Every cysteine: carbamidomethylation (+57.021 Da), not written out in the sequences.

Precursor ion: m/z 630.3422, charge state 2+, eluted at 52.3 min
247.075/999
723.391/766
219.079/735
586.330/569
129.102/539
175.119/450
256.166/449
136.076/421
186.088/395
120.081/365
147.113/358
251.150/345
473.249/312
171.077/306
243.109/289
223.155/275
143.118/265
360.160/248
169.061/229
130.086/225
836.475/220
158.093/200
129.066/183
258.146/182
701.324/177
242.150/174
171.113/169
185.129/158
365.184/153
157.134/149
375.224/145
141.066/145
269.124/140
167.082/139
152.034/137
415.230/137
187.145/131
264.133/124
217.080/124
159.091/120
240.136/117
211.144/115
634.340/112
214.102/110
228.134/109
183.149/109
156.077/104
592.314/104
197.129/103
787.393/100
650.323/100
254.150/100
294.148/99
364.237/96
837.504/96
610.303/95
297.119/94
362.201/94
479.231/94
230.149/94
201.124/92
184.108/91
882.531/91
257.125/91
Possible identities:
* GQGAGALLLNAM(ox)K | high, 99%
Mods: oxidation on M12
Explained intensity: 21%
Backbone bonds with an ion: 7 of 12
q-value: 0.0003
Identified fragments: 129.102 (y1-H2O), 130.086 (y1-NH3), 147.113 (y1), 158.093 (a2), 169.061 (b2-NH3), 186.088 (b2), 230.149 (y2-CH4SO), 243.109 (b3), 294.148 (y2), 297.119 (b4-NH3), 365.184 (y3), 415.230 (y4-CH4SO), 479.231 (y4), 592.314 (y5)
Likely co-fragmented peptide: DMLIHIQSM(ox)R/2 at m/z 630.32, with 175.119 (y1), 247.075 (b2), 360.160 (b3), 610.303 (b5), 723.391 (b6), 787.393 (y6)

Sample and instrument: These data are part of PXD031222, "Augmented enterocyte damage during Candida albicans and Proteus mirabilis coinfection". Species listed for the study: Candida albicans and Proteus mirabilis HI4320. The sample: strain: HI4320; medium: KBM cell culture medium; treatment: none (unconditioned medium); time: 5 h. Protease used: trypsin. Mass spectrometer: Q Exactive HF.